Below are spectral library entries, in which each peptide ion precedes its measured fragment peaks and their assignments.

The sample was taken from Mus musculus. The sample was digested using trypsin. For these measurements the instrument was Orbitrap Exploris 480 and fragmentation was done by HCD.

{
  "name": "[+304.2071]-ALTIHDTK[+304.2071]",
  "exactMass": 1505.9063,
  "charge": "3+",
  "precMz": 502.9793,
  "peaks": [[110.072, 100, "imm. H"], [590.386, 54, "b3"], [850.524, 41], [489.337, 29, "b2"], [849.519, 29], [667.398, 29, "y3"], [552.371, 29, "y2"], [848.515, 24], [844.506, 23], [572.376, 21, "b3-H2O"], [175.120, 21], [376.252, 19, "b1"], [253.094, 16, "int(HD)"], [604.402, 15], [703.471, 14, "b4"], [451.322, 13, "y1"], [505.333, 11], [230.171, 11], [685.460, 10, "b4-H2O"], [847.516, 10], [843.509, 10], [402.732, 9, "y4++"], [804.457, 9, "y4"], [546.361, 8], [833.499, 7], [305.215, 7, "cleaved tag"], [272.136, 6], [348.258, 6, "a1"], [112.088, 6], [675.476, 5, "a4"], [717.487, 5], [776.480, 5], [478.283, 5, "b6++"], [393.727, 5, "y4-H2O++"], [158.093, 4], [388.289, 4], [649.387, 4, "y3-H2O"], [181.109, 4], [562.392, 4, "a3"], [659.445, 4]]
}
Conf.: 99%